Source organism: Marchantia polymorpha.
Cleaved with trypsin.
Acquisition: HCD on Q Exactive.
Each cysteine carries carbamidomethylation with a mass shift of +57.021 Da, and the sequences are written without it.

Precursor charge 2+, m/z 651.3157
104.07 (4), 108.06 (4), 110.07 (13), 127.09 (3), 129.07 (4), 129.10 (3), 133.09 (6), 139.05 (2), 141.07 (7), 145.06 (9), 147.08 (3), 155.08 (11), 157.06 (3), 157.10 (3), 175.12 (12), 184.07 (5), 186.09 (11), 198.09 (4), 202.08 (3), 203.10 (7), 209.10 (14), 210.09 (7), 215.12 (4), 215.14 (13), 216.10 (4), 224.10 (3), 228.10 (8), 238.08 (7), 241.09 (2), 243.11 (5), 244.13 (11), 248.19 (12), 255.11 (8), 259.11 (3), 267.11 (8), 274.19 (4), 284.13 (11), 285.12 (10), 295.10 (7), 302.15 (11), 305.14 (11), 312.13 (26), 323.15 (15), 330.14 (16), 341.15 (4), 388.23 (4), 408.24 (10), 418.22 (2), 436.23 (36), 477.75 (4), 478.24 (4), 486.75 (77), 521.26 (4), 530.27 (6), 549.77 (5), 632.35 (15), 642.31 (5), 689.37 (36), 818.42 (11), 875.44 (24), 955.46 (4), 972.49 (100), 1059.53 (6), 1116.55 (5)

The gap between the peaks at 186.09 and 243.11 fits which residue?
Spacing 57.02 -> glycine (G), residue mass 57.02.

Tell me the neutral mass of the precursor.
Neutral mass = 2 × (m/z − 1.00728) = 1300.617 Da.

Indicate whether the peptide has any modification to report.
No, none.

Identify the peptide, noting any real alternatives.
GGAGSPGEGPFNVR 0.99

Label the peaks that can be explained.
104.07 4 n/a
108.06 4 n/a
110.07 13 n/a
127.09 3 int(PG-CO)
129.07 4 int(GA)
129.10 3 n/a
133.09 6 n/a
139.05 2 n/a
141.07 7 n/a
145.06 9 int(GS)
147.08 3 n/a
155.08 11 int(PG)
157.06 3 n/a
157.10 3 n/a
175.12 12 y1
184.07 5 n/a
186.09 11 b3
198.09 4 int(AGS-H2O)
202.08 3 n/a
203.10 7 n/a
209.10 14 n/a
210.09 7 n/a
215.12 4 a4
215.14 13 n/a
216.10 4 int(AGS)
224.10 3 n/a
228.10 8 n/a
238.08 7 n/a
241.09 2 n/a
243.11 5 b4
244.13 11 n/a
248.19 12 n/a
255.11 8 n/a
259.11 3 n/a
267.11 8 n/a
274.19 4 y2
284.13 11 n/a
285.12 10 n/a
295.10 7 n/a
302.15 11 a5
305.14 11 n/a
312.13 26 b5-H2O
323.15 15 n/a
330.14 16 b5
341.15 4 int(PGEG)
388.23 4 y3
408.24 10 n/a
418.22 2 n/a
436.23 36 n/a
477.75 4 y9-H2O++
478.24 4 n/a
486.75 77 y9++
521.26 4 y10-H2O++
530.27 6 y10++
549.77 5 y11-H2O++
632.35 15 y5
642.31 5 prec-H2O++
689.37 36 y6
818.42 11 y7
875.44 24 y8
955.46 4 y9-NH3
972.49 100 y9
1059.53 6 y10
1116.55 5 y11

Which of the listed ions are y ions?
y1, y2, y3, y5, y6, y7, y8, y9, y10 and y11.

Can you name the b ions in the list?
b3, b4 and b5.

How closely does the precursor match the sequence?
With a calculated m/z of 651.3153, the error comes to +0.6 ppm.

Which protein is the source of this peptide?
Uncharacterized protein (AXG93_3233s1040, A0A176WDM8), residues 162 to 175.